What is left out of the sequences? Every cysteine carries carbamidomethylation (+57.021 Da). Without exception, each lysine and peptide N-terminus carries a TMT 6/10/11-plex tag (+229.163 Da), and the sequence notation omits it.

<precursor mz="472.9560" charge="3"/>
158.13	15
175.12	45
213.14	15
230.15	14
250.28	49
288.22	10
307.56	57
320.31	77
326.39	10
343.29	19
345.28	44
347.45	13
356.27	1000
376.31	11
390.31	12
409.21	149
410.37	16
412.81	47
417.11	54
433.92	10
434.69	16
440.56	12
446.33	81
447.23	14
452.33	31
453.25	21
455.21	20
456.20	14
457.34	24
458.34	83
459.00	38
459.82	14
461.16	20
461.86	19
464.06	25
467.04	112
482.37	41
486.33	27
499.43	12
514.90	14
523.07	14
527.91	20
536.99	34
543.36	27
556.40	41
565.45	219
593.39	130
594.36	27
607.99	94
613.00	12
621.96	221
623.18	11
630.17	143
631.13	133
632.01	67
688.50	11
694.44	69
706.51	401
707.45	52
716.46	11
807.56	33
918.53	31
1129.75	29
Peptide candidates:
1. LRPDIFTGLR (confidence 99%)
Mods: only the fixed ones; Molecular formula: C62[13C]4H110N17[15N]O16; Calculated monoisotopic mass: 1415.8452 Da; Explained intensity: 67%; Bond coverage: 7 of 9; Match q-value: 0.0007; Source protein: Fidgetin-like protein 1 (FIGNL1, Q6PIW4); Location: 422-431; Neutral mass: 1415.846 Da; Cleavage: one end was not made by the enzyme
Fragment matches: y(1) 175.12, b(2)^2 250.28, y(3) 345.28, b(4)^2 356.27, b(5)^2 412.81, y(4) 446.33, y(4) M+1 447.23, precursor-18^3 467.04, b(2)-17 482.37, b(6)^2 486.33, b(7)-18^2 527.91, b(7)^2 536.99, b(8)-18^2 556.40, b(8)^2 565.45, y(5) 593.39, y(5) M+1 594.36, b(9)^2 621.96, b(4)-17 694.44, y(6) 706.51, y(6) M+1 707.45, b(5)-17 807.56, y(8) 918.53, b(8) 1129.75

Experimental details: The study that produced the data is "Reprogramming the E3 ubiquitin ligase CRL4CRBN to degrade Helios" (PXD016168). Sample origin: Homo sapiens. Recorded for this sample: run type: fraction series; strain: Jurkat; material: cells; health: T-cell acute lymphoblastic leukemia cell line; time: 4 hours; tmt channels: vehicle (DMSO) x3, ALV1 1 µM, ALV2 1 µM; fraction: 16. Protein cleavage by trypsin. MS instrument: Orbitrap Fusion Lumos | fragmentation: CID. Fragment tolerance: 0.5 m/z.